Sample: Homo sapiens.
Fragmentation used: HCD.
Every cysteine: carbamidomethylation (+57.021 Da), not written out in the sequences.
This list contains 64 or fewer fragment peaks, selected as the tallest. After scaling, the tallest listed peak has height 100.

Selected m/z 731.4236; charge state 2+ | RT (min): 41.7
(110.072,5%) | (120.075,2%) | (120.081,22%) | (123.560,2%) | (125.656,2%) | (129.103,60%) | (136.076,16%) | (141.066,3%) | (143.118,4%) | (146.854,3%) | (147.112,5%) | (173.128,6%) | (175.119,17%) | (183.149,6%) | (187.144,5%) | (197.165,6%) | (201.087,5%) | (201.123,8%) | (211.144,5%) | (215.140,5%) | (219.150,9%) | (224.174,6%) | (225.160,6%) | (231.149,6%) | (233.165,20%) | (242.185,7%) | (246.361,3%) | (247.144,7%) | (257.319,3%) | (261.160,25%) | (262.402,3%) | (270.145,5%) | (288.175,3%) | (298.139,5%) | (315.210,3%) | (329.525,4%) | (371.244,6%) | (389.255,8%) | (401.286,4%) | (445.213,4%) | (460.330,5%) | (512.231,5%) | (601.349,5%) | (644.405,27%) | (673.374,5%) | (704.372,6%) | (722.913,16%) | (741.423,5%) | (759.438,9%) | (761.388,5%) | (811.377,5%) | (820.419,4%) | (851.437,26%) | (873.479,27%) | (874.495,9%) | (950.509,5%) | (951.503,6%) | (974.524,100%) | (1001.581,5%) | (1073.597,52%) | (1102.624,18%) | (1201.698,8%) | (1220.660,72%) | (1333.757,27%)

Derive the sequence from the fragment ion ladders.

Precursor m/z 731.4236, charge 2+, neutral mass 1460.833 Da.

For the y series, read from the C-terminus and start from water plus a proton (19.018):
y1 175.119: +156.101 = R
y3 401.286: +226.167 = a mass that would fit L/I + L/I
y(n) 644.405: +243.119 = a gap (could be D + K, or G + W, or R + S, in either order)
y(n) 759.438: +115.033 = D
y(n) 873.479: +114.041 = N
y(n) 974.524: +101.045 = T
y(n) 1073.597: +99.073 = V
y(n) 1220.660: +147.063 = F
y(n) 1333.757: +113.097 = L/I
From the final y ion to the whole peptide (MH+): 128.08 = K

The b series goes from the N-terminus, and its starting value is a proton (1.007):
b2 242.185: +241.178 = a gap (could be K + L/I, in either order)
b3 389.255: +147.070 = F

From these steps alone: KLFVTND[243.119 Da][226.167 Da]R. Leu and Ile weigh the same, so both are written L.

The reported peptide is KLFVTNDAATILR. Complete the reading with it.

The gap of 243.119 is AAT, calculated 243.122.
The gap of 226.167 is IL, calculated 226.168.
The peptide's calculated mass is 1460.835 Da.

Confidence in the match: confident, 99%
Ion assignments: 120.08: Imm-F; 173.13: internal VT-CO; 175.12: y1+; 187.14: internal TI-CO; 201.12: internal VT; 215.14: internal TI; 219.15: internal FV-CO; 224.17: b2-H2O+; 225.16: b2-NH3+; 233.17: internal LF-CO; 242.19: b2+; 247.14: internal FV; 261.16: internal LF; 371.24: b3-H2O+; 389.26: b3+; 401.29: y3+; 644.41: y6+; 722.91: precursor-NH3++; 741.42: y7-H2O+; 759.44: y7+; 873.48: y8+; 974.52: y9+; 1073.60: y10+; 1220.66: y11+; 1333.76: y12+